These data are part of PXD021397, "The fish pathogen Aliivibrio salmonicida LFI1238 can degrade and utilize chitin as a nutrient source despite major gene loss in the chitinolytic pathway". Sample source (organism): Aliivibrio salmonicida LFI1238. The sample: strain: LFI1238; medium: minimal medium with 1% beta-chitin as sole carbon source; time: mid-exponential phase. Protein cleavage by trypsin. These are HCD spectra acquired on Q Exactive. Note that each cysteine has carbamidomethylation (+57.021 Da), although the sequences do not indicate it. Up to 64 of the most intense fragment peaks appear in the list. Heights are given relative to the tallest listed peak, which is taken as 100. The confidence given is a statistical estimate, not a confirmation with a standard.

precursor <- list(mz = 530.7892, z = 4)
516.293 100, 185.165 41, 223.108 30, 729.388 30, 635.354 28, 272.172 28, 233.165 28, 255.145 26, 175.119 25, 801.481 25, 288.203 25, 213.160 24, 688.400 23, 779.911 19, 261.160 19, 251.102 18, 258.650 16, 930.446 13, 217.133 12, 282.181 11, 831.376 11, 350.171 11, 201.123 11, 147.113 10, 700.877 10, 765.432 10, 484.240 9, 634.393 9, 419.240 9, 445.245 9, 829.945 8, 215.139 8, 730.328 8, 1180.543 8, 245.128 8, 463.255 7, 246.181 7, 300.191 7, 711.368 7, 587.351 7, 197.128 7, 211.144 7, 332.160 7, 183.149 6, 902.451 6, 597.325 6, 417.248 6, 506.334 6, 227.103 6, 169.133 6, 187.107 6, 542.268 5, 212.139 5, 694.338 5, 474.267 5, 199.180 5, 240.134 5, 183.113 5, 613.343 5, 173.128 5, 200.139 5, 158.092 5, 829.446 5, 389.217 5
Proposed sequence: LVSYVTGMGNVRDVIPFPR
Match confidence: confident, 99%
Modifications: none; Chemical formula: C96H154N26O26S; Monoisotopic mass: 2119.1248 Da; Explained intensity: 63%; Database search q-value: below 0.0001; Source protein: Asparagine--tRNA ligase (asnS, B6EKD0); Residues: 441-459; Organism: Aliivibrio salmonicida; Order taken from the database: L1-V2, G9-I15
Peak identities: 175.119: y1+ +R, 272.172: y2+ +P, 419.240: y3+ +F, 516.293: y4+ +P, 258.650: y4++, 635.354: y11++, 700.877: y12++ +M, 729.388: y13++ +G, 779.911: y14++ +T, 829.446: y15++ +V, 213.160: b2+ +LV, 300.191: b3+ +S, 463.255: b4+ +Y, 158.092: y1-NH3+, 255.145: y2-NH3+, 282.181: b3-H2O+, 445.245: b4-H2O+, 185.165: a2+, 173.128: internal VT-CO, 183.113: internal VT-H2O, 183.149: internal IP-CO, 187.107: internal VS, 201.123: internal VT, 211.144: internal IP, 217.133: internal PF-CO, 223.108: internal SY-CO, 245.128: internal PF, 251.102: internal SY, 332.160: internal VSY-H2O, 350.171: internal VSY, 829.945: y15++ isotope
Further peaks fit a co-eluting peptide: KEPELNLMQFIVK, charge 3, m/z 530.30; its peaks: 147.113: y1+, 246.181: y2+, 484.240: b4+, 506.334: y4+, 597.325: b5+, 634.393: y5+, 711.368: b6+, 765.432: y6+